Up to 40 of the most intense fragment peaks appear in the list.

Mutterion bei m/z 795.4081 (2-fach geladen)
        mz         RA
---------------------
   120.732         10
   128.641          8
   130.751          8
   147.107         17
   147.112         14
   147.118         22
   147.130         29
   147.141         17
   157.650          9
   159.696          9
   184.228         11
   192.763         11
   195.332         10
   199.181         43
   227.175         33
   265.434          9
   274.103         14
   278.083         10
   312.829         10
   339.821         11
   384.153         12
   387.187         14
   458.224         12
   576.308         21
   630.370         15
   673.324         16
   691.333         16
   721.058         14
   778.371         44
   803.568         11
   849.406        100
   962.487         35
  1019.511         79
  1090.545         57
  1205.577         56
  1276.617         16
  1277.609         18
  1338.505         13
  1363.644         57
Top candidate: LLSADAGLASDNSVTR
Conf.: 99%
PTMs: none | Chemical formula: C65H112N20O26 | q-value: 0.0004 | Protein match: Immunoglobulin A1 protease (iga, Q59947) | Residues: 1281-1296 | Organism: Streptococcus pneumoniae | Order taken from the database: N12-R16
Peak identities:
| m/z | ion |
|---|---|
| 849.406 | y8 |
| 1019.511 | y10 |
| 1090.545 | y11 |
| 1363.644 | y14 |
| 1205.577 | y12 |
| 778.371 | y7 |
| 199.181 | a2 |
| 962.487 | y9 |
| 227.175 | b2 |
| 576.308 | y5 |
| 673.324 | y6-H2O |
| 1276.617 | y13 |
| 691.333 | y6 |
| 274.103 | int(SAD) |
| 387.187 | int(LSAD) |

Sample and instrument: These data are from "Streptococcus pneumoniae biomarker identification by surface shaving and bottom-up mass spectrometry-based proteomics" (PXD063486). The sample was obtained from Streptococcus pneumoniae. Recorded for this sample: strain: CCUG 17113; material: intact cells (surface-shaved peptides); medium: Columbia agar with 5% horse blood; time: 18 h (stationary phase); extract: trypsin surface shaving; method: Orbitrap Fusion Lumos, DDA. Proteolysis: trypsin.